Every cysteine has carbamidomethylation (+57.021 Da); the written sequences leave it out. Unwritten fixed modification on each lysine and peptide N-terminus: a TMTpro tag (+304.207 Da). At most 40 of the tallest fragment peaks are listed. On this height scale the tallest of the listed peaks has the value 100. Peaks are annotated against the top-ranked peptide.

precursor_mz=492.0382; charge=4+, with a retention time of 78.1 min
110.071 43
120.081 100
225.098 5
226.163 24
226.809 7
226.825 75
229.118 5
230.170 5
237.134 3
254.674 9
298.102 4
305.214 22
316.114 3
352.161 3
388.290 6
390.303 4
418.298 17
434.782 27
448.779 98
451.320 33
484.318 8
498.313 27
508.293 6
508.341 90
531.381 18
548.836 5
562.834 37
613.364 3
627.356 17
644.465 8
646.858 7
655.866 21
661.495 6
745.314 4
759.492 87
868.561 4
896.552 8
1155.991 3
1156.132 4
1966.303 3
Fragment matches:
110.071,imm. H
120.081,imm. F
226.163,y1 2+
229.118,int(ID)
237.134,int(HV)
254.674,y2 2+
298.102,int(EEG-H2O)
305.214,tag ion
316.114,int(EEG)
352.161,int(DHV)
390.303,a1
418.298,b1
448.779,b5 2+
451.320,y1
498.313,b6 2+
508.341,y2
531.381,b2
562.834,b7 2+
627.356,b8 2+
644.465,b3
646.858,b9-H2O 2+
655.866,b9 2+
759.492,b4
868.561,a5
896.552,b5
Interpretation: LLIDHVEEGFGK - 0.99
Formula: C78[13C]14H147N17[15N]4O25
Calculated mass: 1964.1228 Da
Share of listed intensity explained: 81%
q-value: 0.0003
Source protein: Uncharacterized protein (Bd2852, Q6MJC8)
Location: 92-103
Order not fixed by the main ion series: none

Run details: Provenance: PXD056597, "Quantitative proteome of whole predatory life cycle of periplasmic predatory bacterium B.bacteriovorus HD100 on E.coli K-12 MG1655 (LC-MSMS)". The sample was sourced from Bdellovibrio bacteriovorus HD100. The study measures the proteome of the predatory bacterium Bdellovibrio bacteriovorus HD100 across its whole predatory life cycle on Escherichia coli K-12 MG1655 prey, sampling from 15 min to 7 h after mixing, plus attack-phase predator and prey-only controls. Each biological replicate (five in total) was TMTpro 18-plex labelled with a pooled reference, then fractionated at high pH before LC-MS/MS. Experimental condition: strain: HD100 and K-12 MG1655; material: cell pellet; genotype: wild type; medium: Ca/HEPES buffer. The digest was prepared with trypsin. Acquisition instrument: Orbitrap Fusion Lumos.